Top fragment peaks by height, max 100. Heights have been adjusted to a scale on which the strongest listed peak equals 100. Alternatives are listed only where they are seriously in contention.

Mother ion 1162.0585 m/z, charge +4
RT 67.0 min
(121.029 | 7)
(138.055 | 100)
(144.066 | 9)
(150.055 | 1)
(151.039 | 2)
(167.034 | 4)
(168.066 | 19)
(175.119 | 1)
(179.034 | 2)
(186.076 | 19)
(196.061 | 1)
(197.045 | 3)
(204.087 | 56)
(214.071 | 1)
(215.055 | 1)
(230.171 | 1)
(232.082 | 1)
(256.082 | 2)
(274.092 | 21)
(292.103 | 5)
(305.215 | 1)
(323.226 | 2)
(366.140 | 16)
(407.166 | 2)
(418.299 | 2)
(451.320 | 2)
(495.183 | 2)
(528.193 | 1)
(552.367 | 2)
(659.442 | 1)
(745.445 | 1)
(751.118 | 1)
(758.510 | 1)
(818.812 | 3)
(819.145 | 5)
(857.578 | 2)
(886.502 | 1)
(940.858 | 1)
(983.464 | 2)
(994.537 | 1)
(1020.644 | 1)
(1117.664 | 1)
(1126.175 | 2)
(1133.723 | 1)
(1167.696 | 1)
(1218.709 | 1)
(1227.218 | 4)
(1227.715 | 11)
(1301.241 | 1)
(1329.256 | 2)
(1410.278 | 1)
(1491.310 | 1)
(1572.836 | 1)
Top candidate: no reliable match

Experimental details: Taxonomy: Homo sapiens. Conditions of this sample: material: aortic valve leaflet; extract: guanidine HCl extract, glycopeptide enriched (HILIC-Z); multiplexed groups: control valve, noncalcified and calcified regions of diseased valve, pooled reference. Peptides were generated by digestion with trypsin. The fragmentation method was HCD, and the measurements were made on Orbitrap Ascend.